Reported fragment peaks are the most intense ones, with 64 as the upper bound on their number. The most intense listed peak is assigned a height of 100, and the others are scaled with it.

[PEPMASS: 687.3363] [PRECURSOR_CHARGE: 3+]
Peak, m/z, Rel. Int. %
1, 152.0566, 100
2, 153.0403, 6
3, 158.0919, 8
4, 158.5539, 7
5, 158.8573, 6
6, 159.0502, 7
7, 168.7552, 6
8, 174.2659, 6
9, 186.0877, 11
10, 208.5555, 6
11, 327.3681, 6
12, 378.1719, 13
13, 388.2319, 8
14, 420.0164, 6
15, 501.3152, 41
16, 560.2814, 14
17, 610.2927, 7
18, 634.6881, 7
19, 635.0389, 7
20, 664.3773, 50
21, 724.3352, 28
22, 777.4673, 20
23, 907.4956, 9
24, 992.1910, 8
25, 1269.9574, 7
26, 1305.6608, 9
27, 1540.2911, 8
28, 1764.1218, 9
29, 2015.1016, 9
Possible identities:
1) LEC(+57.02)GTPPPAAC(+57.02)ELYIVNR (90%)
Modifications: carbamidomethylation on C3 and carbamidomethylation on C11 | Calculated monoisotopic mass: 2058.9867 Da | Mass error: +0.2 ppm | Intensity explained: 35% | Backbone bonds with an ion: 5 of 17 | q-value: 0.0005 | From protein: RNA cytidine acetyltransferase (nath-10, O01757) | Observed mass: 2058.987 Da
Fragment matches: 158.09 y1-NH3; 388.23 y3; 501.32 y4; 560.28 y9-H2O++; 664.38 y5; 777.47 y6; 1305.66 y11

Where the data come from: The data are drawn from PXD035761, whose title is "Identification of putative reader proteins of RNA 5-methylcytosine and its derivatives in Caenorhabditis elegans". The biological material was derived from Caenorhabditis elegans. Sample conditions: material: whole worm lysate, RNA bait pulldown; time: gravid adult; medium: NGM plates with E. coli HB101. The peptides result from digestion with trypsin. MS used: Q Exactive. Fragment m/z values are singly charged equivalents where a charge could be assigned, and as recorded otherwise.